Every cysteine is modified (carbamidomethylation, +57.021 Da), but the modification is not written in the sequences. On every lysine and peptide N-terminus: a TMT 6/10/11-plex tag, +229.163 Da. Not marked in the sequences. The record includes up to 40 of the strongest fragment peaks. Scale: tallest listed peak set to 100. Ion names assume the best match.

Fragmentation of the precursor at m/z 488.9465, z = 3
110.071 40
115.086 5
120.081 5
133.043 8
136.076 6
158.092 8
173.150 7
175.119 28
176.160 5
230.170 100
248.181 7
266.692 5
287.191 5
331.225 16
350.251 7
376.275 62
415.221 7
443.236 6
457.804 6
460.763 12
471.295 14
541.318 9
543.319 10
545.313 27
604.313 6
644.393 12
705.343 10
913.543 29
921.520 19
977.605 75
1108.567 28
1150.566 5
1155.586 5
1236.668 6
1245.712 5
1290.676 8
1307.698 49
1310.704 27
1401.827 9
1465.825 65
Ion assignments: y1 +K (376.275), y2^2 +R (266.692), y5^2 +CVE (460.763), b3 +TVD (545.313), b4 +C (705.343), y3-NH3 (644.393), imm(C(cam)) (133.043), intact tag (230.170)
Proposed peptide: TVDCVERK (98%)
Molecular formula: C56[13C]8H111N15[15N]2O19S
Matched intensity: 31%
Backbone bonds with an ion: 4 of 7
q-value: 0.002
Protein: Pleckstrin homology-like domain family A member 1 (PHLDA1, Q8WV24)
Residues: 239-246
Measured neutral mass: 1463.818 Da
Order taken from the database: T1-D3, V5-E6

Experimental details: This sample is of Homo sapiens origin. Protein cleavage by trypsin. The mass spectrometer was Q Exactive HF-X. Processing: isotope clusters collapsed and converted to charge 1; other peaks left as measured.